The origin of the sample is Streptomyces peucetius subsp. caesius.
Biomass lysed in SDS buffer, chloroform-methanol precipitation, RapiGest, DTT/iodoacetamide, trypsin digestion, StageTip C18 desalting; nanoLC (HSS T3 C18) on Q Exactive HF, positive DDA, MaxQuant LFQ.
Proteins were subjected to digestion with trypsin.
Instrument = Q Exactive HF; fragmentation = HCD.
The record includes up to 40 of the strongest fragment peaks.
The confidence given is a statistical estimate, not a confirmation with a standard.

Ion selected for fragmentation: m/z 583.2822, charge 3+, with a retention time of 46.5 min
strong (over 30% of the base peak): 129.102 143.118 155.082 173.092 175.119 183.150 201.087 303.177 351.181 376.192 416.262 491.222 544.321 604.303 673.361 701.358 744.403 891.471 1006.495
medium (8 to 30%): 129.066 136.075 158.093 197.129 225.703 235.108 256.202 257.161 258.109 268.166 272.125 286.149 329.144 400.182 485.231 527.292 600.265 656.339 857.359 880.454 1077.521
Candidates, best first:
* AEAGGVDAADFAEQLQR (confidence 99%)
Mods: none
Formula: C73H114N22O28
Error: +4.3 ppm
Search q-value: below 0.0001
From protein: Peptide chain release factor 2 (prfB, A0ABY6I5Y6)
Residues: 133-149
Neutral mass: 1746.825 Da
Ion assignments: 175.119 y1 | 673.361 y5 | 173.092 a2 | 744.403 y6 | 201.087 b2 | 544.321 y4 | 891.471 y7 | 1006.495 y8 | 303.177 y2 | 416.262 y3 | 258.109 internal-EQ | 286.149 y2-NH3 | 158.093 y1-NH3 | 527.292 y4-NH3 | 129.066 internal-AG | 329.144 b4 | 1077.521 y9 | 857.359 b10 | 600.265 b7 | 656.339 y5-NH3 | 272.125 b3 | 485.231 b6
Apparently also in the isolation window: ATLTTTMGPGIPLDSNR, 3+, precursor 582.30. Ions: 376.192 y3 | 491.222 y4 | 604.303 y5 | 701.358 y6